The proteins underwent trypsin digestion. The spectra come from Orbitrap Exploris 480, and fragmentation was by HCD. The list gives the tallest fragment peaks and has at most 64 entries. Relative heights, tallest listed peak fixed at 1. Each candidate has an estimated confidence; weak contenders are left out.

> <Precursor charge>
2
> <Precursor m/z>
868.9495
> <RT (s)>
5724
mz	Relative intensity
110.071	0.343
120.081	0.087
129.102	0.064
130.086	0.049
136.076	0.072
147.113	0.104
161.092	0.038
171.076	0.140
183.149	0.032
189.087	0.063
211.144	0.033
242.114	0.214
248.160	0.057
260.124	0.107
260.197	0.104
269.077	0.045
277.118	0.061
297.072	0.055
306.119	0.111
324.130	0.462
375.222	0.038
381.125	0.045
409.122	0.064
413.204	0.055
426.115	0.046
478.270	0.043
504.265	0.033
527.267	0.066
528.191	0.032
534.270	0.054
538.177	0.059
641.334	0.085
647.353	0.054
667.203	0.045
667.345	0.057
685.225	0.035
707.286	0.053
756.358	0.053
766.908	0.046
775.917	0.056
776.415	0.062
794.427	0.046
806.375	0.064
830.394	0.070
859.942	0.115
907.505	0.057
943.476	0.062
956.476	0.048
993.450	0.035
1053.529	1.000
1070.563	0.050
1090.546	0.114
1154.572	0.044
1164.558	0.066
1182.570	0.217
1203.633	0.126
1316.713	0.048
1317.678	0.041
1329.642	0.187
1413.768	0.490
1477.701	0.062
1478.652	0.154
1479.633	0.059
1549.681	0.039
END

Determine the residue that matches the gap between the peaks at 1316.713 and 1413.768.
That is a gap of 97.055, so it matches proline (P) (residue mass 97.053).

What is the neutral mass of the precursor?
Result 1735.884 Da; calc: (m/z − 1.00728) × 2.

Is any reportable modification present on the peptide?
No modifications to list.

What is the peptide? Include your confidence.
EGHPILFLYYEDLK [99%]

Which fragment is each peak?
{"147.113": "y1", "260.197": "y2", "375.222": "y3", "504.265": "y4", "830.394": "y6", "943.476": "y7", "1090.546": "y8", "1203.633": "y9", "1316.713": "y10", "1413.768": "y11", "775.917": "y12++", "324.130": "b3", "534.270": "b5", "647.353": "b6", "794.427": "b7", "907.505": "b8", "1070.563": "b9", "1477.701": "b12", "129.102": "y1-H2O", "130.086": "y1-NH3", "766.908": "y12-H2O++", "306.119": "b3-H2O", "776.415": "b7-H2O", "859.942": "precursor-H2O++", "183.149": "internal-PI-CO", "211.144": "internal-PI", "110.071": "imm H", "120.081": "imm F", "136.076": "imm Y"}

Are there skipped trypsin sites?
None.

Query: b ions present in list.
b3, b5, b6, b7, b8, b9 and b12.

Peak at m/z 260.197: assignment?
The peak at m/z 260.197 belongs to y2, i.e. the last 2 residues (LK), charge 1+.

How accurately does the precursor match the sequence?
The calculated m/z equals 868.9483; accordingly, the error equals +1.3 ppm.